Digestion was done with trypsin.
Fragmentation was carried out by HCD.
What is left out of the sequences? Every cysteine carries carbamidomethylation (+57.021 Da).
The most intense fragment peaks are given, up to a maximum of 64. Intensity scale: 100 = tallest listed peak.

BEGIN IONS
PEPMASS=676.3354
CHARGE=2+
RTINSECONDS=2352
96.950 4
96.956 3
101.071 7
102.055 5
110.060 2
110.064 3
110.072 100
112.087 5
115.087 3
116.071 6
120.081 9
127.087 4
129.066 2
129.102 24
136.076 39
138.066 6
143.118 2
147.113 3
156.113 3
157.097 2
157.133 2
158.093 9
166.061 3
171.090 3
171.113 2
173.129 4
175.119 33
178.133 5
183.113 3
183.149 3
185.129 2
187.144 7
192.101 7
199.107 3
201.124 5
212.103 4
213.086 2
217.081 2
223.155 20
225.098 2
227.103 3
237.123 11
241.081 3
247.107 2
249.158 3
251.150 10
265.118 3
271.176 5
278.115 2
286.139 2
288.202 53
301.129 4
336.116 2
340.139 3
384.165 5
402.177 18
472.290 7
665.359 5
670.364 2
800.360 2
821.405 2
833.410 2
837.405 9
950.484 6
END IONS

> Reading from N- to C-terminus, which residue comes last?
R = arginine.

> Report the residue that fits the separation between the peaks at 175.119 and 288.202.
A gap of 113.083 fits leucine or isoleucine (L/I), residue mass 113.084.

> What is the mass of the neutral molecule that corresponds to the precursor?
1350.656 Da, obtained as 2 × (m/z − 1.00728).

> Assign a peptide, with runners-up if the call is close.
TYHIGDYVDIR - 0.99

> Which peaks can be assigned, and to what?
110.072: immonium H, 112.087: immonium R-NH3, 136.076: immonium Y, 143.118: internal-IG-CO, 158.093: y1-NH3, 171.113: internal-IG, 175.119: y1, 223.155: internal-HI-CO, 237.123: a2, 247.107: b2-H2O, 251.150: internal-HI, 265.118: b2, 271.176: y2-NH3, 286.139: internal-IGD, 288.202: y2, 301.129: internal-YH, 336.116: internal-GDY, 384.165: b3-H2O, 402.177: b3, 665.359: y5, 837.405: y7, 950.484: y8

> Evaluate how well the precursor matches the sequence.
m/z calculated: 676.3357. Resulting error: -0.4 ppm.

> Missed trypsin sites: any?
None were missed.

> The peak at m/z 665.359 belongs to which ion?
Peak m/z 665.359 -> y5: the last 5 residues (YVDIR), charge 1+.